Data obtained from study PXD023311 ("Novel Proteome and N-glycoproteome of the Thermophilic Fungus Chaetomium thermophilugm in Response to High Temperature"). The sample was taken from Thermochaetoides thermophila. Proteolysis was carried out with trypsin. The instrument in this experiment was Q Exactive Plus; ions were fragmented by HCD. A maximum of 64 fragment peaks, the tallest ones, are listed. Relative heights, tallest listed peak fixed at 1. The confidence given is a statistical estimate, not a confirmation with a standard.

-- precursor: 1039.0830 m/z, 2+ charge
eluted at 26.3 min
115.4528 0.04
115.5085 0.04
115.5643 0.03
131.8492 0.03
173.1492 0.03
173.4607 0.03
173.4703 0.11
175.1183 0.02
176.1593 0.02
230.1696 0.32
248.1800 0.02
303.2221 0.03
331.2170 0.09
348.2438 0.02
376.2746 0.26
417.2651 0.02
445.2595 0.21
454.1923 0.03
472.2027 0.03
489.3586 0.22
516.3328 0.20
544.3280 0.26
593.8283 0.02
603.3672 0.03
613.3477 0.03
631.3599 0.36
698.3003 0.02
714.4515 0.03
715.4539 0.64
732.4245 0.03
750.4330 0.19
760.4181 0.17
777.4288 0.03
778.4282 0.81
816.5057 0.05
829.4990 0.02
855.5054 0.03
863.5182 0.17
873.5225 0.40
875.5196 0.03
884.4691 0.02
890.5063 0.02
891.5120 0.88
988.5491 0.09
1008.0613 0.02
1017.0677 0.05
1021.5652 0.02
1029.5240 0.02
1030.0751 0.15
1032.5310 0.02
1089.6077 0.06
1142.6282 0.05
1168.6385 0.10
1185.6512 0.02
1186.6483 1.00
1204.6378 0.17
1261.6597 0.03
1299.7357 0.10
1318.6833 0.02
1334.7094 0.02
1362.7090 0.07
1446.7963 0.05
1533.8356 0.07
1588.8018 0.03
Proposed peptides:
* (tmt)-TNVSFIPTDGTPELK(tmt) | 99%
Modifications: a TMT 6/10/11-plex tag on the N-terminus and a TMT 6/10/11-plex tag on K15 | Molecular formula: C88[13C]8H155N19[15N]2O29 | Calculated mass: 2076.1509 Da | Mass error: +0.3 ppm | Explained intensity: 89% | Species: Chaetomium thermophilum | Precursor neutral mass: 2076.151 Da
Assignments: {"intact tag": 230.1696, "a1": 303.2221, "b1": 331.2170, "y1": 376.2746, "a2": 417.2651, "b2": 445.2595, "internal PTDGT": 472.2027, "y2": 489.3586, "a3": 516.3328, "b3": 544.3280, "y9(2+)": 593.8283, "a4": 603.3672, "b4-H2O": 613.3477, "b4": 631.3599, "y4": 715.4539, "a5": 750.4330, "b5-H2O": 760.4181, "b5": 778.4282, "y5": 816.5057, "y6-H2O": 855.5054, "a6": 863.5182, "y6": 873.5225, "b6": 891.5120, "p-H2O(2+)": 1030.0751, "b8": 1089.6077, "y9-H2O": 1168.6385, "y9": 1186.6483, "b9": 1204.6378, "b10": 1261.6597, "y10": 1299.7357, "a11": 1334.7094, "b11": 1362.7090, "y11": 1446.7963, "y12": 1533.8356, "b13": 1588.8018}